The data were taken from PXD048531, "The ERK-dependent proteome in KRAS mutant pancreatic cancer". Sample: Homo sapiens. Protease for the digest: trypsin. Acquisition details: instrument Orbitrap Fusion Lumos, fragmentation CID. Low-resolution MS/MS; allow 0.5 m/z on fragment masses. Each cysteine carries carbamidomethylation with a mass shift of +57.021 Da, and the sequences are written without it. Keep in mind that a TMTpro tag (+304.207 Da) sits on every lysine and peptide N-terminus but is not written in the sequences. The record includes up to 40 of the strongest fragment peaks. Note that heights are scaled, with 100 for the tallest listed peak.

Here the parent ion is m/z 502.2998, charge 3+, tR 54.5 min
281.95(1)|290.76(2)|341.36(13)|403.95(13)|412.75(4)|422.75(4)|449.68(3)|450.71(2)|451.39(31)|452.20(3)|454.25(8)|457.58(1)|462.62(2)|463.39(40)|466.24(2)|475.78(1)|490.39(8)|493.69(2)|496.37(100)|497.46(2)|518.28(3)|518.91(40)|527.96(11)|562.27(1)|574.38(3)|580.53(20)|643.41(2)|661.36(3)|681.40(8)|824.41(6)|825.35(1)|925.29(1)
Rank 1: GIVSYTEK, probability 0.99
Chemical formula: C56[13C]14H115N11[15N]4O20 | Calculated mass: 1503.8794 Da | Error: -1.2 ppm | Protein's organism: Homo sapiens | Precursor neutral mass: 1503.878 Da | Order taken from the database: G1-V3
What each peak is:
496.37  p-H2O 3+
518.91  b(7)-H2O 2+
463.39  b(6) 2+
451.39  y(1)
580.53  y(2)
341.36  y(3) 2+
403.95  b(5)-H2O 2+
527.96  b(7) 2+
454.25  b(6)-H2O 2+
681.40  y(3)
824.41  b(5)
412.75  b(5) 2+
422.75  y(4) 2+
661.36  b(4)
452.20  y(1) isotope
574.38  b(3)
466.24  y(5) 2+
825.35  b(5) isotope